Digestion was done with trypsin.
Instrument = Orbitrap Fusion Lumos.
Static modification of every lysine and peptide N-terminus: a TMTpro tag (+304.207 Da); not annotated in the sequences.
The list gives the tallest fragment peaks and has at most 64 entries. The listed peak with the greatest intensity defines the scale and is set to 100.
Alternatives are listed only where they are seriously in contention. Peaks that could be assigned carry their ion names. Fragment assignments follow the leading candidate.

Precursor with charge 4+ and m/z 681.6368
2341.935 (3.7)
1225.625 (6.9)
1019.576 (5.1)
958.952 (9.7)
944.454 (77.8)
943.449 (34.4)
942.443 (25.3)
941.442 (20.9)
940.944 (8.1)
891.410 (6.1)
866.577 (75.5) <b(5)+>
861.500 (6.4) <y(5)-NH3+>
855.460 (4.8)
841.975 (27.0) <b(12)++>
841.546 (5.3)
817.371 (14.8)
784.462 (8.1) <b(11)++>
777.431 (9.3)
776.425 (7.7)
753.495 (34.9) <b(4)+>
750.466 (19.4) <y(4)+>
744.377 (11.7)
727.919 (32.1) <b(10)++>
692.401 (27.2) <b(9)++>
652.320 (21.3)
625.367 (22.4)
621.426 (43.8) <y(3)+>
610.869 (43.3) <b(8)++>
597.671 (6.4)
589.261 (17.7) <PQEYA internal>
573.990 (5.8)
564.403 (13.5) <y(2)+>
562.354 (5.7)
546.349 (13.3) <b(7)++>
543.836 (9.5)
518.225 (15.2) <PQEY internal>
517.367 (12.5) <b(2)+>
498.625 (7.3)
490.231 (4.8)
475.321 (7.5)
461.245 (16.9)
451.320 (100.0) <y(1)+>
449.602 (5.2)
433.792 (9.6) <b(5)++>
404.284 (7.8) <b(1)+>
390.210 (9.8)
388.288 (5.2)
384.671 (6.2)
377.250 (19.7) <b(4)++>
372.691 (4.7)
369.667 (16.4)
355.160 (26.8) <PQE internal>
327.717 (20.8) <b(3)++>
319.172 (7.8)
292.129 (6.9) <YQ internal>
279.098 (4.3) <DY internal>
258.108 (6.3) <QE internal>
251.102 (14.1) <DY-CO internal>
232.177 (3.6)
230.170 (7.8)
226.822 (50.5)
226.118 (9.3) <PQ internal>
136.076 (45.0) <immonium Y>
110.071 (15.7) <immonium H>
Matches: {"VLHVIPQEYAIDYQEGIK": "99%"}
Molecular formula: C114[13C]14H201N25[15N]4O35 | Calculated monoisotopic mass: 2722.5191 Da | Error: -0.4 ppm | Matched intensity: 59% | Measured neutral mass: 2722.518 Da | Order taken from the database: P6-Q7, Y13-Q14